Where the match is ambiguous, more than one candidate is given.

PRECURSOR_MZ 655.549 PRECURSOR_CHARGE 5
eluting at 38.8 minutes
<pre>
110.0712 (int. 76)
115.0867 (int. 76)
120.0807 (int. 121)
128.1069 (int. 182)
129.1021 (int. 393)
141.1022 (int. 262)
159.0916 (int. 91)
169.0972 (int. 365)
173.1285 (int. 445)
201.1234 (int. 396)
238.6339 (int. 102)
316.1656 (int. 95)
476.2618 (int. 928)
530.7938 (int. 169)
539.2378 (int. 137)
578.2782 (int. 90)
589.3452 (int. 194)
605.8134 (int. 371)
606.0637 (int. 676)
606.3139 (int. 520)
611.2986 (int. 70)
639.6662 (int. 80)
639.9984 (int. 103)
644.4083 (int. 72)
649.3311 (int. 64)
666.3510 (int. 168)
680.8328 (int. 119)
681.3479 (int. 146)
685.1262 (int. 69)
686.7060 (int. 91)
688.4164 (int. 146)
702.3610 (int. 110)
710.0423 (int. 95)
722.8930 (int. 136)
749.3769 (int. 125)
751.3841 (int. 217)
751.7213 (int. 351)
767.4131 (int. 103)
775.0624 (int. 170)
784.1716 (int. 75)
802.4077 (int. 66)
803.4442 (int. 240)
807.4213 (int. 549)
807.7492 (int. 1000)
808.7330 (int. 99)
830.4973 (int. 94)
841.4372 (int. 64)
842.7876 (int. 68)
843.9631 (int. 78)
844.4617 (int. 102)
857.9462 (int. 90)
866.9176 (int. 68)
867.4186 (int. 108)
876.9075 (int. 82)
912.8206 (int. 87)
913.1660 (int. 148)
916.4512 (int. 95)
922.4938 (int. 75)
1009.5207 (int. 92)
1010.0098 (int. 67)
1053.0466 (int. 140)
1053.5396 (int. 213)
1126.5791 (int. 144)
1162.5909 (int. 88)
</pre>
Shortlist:
1. AAGCHVPLVADIHFKPDAAMEAAKWVEKIR, tentative
Precursor neutral mass: 3272.709 Da
Ion assignments: b6 at 539.24 | b8 at 749.38 | F immonium at 120.08 | y6 at 830.50 | W immonium at 159.09 | y15 2+ at 857.95 | H immonium at 110.07 | a2 at 115.09 | y5 at 644.41
Another precursor seems to contribute: VTPAFSDCINKLGVDEKDVIPFGR, charge 4, m/z 655.84; its peaks: b2 at 201.12 | y4 at 476.26 | y5 at 589.35 | y6 at 688.42 | y7 at 803.44

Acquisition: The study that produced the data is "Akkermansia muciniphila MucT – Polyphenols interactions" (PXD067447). The sample was prepared from Akkermansia muciniphila ATCC BAA-835. Sample details: strain: MucT (ATCC BAA-835); material: cells; medium: basal medium; treatment: vehicle control; time: 12 h. The protease used was trypsin. Which instrument and fragmentation? Orbitrap Exploris 480 and HCD.